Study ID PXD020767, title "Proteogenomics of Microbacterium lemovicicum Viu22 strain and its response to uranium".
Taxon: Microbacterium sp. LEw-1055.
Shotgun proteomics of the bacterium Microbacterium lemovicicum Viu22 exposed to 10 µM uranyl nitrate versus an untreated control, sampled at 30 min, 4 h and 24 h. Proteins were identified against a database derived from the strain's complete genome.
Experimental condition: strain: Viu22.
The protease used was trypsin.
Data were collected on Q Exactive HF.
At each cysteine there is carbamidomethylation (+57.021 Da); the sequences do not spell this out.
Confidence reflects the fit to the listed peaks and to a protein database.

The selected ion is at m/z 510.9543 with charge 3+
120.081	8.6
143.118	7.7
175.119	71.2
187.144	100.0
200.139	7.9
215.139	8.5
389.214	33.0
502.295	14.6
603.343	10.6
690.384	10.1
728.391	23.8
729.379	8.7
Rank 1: TIIRDELSTIVDR
Assignment confidence: firm, 99%
Mods: none
Molecular formula: C65H115N19O23
Calculated mass: 1529.8413 Da
Ion assignments:
120.081	8.6 none
143.118	7.7 none
175.119	71.2 y1
187.144	100.0 a2
200.139	7.9 none
215.139	8.5 b2
389.214	33.0 y3
502.295	14.6 y4
603.343	10.6 y5
690.384	10.1 y6
728.391	23.8 b6
729.379	8.7 none